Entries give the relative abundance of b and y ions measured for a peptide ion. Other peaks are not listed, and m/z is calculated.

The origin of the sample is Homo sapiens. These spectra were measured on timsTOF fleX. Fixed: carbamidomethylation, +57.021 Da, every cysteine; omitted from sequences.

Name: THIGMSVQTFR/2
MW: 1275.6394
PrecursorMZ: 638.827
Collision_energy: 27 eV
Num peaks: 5
352.198 929 b(3)+
540.260 806 b(5)+
868.435 999 y(7)+
925.456 981 y(8)+
1038.540 596 y(9)+

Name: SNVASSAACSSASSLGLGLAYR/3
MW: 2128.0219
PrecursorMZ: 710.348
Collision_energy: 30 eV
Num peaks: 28
202.082 460 b(2)+
301.151 591 b(3)+
372.188 467 b(4)+
409.219 642 y(3)+
459.220 474 b(5)+
522.303 314 y(4)+
546.252 241 b(6)+
554.311 620 y(11)++
579.325 401 y(5)+
617.289 926 b(7)+
641.344 817 y(13)++
688.326 518 b(8)+
692.409 620 y(6)+
749.430 999 y(7)+
756.877 700 y(15)++
848.357 182 b(9)+
862.515 350 y(8)+
879.428 510 y(18)++
914.947 759 y(19)++
949.547 168 y(9)+
1036.579 299 y(10)+
1093.458 292 b(12)+
1107.616 262 y(11)+
1180.490 131 b(13)+
1194.648 73 y(12)+
1267.522 277 b(14)+
1281.680 80 y(13)+
1441.710 452 y(14)+

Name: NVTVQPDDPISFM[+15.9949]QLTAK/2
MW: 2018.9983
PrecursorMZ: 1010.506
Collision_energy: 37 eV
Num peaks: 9
315.166 984 b(3)+
414.235 999 b(4)+
542.293 867 b(5)+
639.346 896 b(6)+
754.373 529 b(7)+
869.400 676 b(8)+
941.476 852 y(8)+
1079.537 764 b(10)+
1478.720 735 y(13)+

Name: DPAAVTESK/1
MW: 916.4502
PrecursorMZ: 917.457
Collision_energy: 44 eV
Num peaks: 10
284.124 596 b(3)+
355.161 424 b(4)+
454.230 787 b(5)+
464.235 827 y(4)+
555.277 525 b(6)+
563.304 999 y(5)+
634.341 605 y(6)+
684.320 494 b(7)+
771.352 282 b(8)+
802.430 787 y(8)+

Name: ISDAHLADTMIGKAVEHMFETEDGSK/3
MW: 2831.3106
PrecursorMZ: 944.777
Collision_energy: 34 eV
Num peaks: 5
316.150 919 b(3)+
636.284 999 y(6)+
655.272 102 y(11)++
708.367 988 b(7)+
765.326 500 y(7)+